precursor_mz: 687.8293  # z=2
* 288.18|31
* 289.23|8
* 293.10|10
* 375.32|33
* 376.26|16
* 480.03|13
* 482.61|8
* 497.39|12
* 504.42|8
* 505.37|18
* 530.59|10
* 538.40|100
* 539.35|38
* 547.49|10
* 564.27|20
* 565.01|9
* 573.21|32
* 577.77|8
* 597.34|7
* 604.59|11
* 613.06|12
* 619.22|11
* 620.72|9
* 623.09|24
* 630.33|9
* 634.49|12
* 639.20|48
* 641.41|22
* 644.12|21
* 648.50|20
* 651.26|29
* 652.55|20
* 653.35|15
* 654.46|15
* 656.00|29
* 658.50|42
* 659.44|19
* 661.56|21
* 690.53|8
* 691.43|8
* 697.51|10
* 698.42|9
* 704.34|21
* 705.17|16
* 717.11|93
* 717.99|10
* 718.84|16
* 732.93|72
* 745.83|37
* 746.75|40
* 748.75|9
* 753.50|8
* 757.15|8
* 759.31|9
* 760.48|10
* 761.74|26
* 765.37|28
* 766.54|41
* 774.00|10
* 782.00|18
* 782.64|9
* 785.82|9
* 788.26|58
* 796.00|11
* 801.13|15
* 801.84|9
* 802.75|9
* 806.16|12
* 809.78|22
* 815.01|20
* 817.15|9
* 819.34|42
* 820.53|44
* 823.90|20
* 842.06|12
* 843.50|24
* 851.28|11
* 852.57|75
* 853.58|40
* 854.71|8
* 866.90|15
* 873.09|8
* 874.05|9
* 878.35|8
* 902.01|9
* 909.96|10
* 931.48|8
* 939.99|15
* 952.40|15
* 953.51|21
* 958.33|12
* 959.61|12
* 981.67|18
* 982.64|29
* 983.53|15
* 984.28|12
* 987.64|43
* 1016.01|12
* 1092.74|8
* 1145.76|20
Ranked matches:
  ETYESNIYSLR [0.99]
Modified residues: none | Formula: C60H91N15O22 | Share of listed intensity explained: 23% | Bond coverage: 8 of 10 | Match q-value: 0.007 | Observed mass: 1373.644 Da | Order not shown by the fragments: E1-T2, L10-R11
Marked peaks:
y2 288.18
y3 375.32
y4 538.40
y4 M+1 539.35
y9^2+ 573.21
y5 651.26
y6 765.37
b7-18 819.34
y7 852.57
y7 M+1 853.58
y8 981.67

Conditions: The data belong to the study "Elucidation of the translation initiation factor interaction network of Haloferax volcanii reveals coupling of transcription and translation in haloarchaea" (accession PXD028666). The sample analysed here came from Haloferax volcanii. The study maps the protein-protein interaction network of archaeal translation initiation factors and RNA polymerase subunits in Haloferax volcanii. N-terminally His6-tagged baits were overproduced in deletion or wild-type strains, affinity isolated under high salt, and co-isolated proteins identified by LC-MS/MS, with DHFR-overproducing and empty-vector strains as negative controls, in three biological replicates. The sample: material: cytoplasmic extract, nickel affinity eluate; extract: His6-tag co-affinity isolation, tryptic digest. The digesting enzyme was trypsin. MS2 spectra: CID, acquired on LTQ Orbitrap Velos. Fragment tolerance: 0.5 m/z.